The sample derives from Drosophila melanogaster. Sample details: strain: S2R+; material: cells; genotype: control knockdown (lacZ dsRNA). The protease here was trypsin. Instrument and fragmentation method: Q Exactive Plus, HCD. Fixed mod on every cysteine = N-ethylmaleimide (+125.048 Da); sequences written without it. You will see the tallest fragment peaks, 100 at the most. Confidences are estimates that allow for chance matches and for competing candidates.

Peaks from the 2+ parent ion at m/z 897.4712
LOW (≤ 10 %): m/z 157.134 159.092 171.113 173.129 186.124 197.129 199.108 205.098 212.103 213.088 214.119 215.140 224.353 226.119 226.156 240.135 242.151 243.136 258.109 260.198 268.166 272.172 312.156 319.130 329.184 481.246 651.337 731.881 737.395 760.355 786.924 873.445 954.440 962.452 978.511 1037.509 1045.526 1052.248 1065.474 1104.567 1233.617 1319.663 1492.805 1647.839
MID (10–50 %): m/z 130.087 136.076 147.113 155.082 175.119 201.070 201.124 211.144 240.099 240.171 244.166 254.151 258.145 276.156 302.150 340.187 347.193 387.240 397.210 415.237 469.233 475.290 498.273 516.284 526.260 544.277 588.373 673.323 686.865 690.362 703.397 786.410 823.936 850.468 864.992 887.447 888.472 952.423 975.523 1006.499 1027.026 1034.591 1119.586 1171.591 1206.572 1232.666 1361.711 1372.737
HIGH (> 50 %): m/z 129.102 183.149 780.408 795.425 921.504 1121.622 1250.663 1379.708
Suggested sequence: FGPIEESLAFDLKAEK (secure, 99%)
Molecular formula: C83H128N18O26; Monoisotopic mass: 1792.9247 Da; Residues whose order the peaks leave open: none
Peak annotations: 129.102: y_1-H2O; 130.087: y_1-NH3; 147.113: y_1; 155.082: int GP; 173.129: int SL-CO; 183.149: int PI-CO; 201.124: int SL; 205.098: b_2; 211.144: int PI; 215.140: int IE-CO; 243.136: int IE; 258.145: y_2-H2O; 268.166: int GPI; 276.156: y_2; 302.150: b_3; 329.184: y_3-H2O; 340.187: int PIE; 347.193: y_3; 387.240: a_4; 397.210: int GPIE; 415.237: b_4; 469.233: int PIEE; 475.290: y_4; 516.284: a_5; 544.277: b_5; 588.373: y_5; 673.323: b_6; 690.362: y_12^2+; 703.397: y_6; 760.355: b_7; 795.425: y_14^2+; 823.936: y_15^2+; 850.468: y_7; 873.445: b_8; 888.472: prec-H2O^2+; 921.504: y_8; 1034.591: y_9; 1121.622: y_10; 1206.572: b_11; 1232.666: y_11-H2O; 1250.663: y_11; 1319.663: b_12; 1361.711: y_12-H2O; 1379.708: y_12; 1492.805: y_13; 1647.839: b_15